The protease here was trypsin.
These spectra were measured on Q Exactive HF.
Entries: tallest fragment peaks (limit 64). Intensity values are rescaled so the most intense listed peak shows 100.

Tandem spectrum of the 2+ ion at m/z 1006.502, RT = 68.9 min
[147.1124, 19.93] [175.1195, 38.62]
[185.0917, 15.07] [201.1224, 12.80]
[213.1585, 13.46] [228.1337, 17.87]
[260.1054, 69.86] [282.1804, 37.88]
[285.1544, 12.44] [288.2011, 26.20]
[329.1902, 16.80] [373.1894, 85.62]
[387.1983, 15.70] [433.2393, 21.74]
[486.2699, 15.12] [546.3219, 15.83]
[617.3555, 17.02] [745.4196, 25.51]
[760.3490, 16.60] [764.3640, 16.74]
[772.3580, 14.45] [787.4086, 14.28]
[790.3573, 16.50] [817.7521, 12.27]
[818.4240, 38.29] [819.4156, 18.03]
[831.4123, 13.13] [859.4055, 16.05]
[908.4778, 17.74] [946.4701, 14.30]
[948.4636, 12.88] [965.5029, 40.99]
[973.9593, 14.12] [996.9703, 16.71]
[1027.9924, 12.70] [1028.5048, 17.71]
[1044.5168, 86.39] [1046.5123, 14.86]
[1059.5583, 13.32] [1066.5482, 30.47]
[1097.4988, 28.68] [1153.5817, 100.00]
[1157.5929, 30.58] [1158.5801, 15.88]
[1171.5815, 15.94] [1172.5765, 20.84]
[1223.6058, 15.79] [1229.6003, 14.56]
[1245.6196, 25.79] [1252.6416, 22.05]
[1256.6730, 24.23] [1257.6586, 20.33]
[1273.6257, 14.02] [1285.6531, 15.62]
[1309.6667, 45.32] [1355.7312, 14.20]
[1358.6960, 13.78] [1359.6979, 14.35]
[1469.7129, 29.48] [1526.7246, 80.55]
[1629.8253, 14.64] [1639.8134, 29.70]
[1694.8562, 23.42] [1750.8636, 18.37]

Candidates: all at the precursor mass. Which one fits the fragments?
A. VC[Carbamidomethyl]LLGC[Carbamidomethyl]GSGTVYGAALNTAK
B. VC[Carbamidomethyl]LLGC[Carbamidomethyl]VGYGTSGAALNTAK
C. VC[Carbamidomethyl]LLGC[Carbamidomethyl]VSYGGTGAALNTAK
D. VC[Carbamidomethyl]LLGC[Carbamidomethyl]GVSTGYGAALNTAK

Candidate D. How many b and y ions does each candidate match? 15 for A, 14 for B, 12 for C and 19 for D.

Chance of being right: 0.99
Identified fragments: 147.1124 (y(1)) | 433.2393 (y(4)) | 546.3219 (y(5)) | 617.3555 (y(6)) | 745.4196 (y(8)) | 908.4778 (y(9)) | 965.5029 (y(10)) | 1066.5482 (y(11)) | 1153.5817 (y(12)) | 1252.6416 (y(13)) | 1309.6667 (y(14)) | 1469.7129 (y(15)) | 1526.7246 (y(16)) | 1639.8134 (y(17)) | 260.1054 (b(2)) | 373.1894 (b(3)) | 486.2699 (b(4)) | 760.3490 (b(7)) | 859.4055 (b(8)) | 201.1224 (y(2)-17) | 948.4636 (y(10)-17) | 228.1337 (LN internal)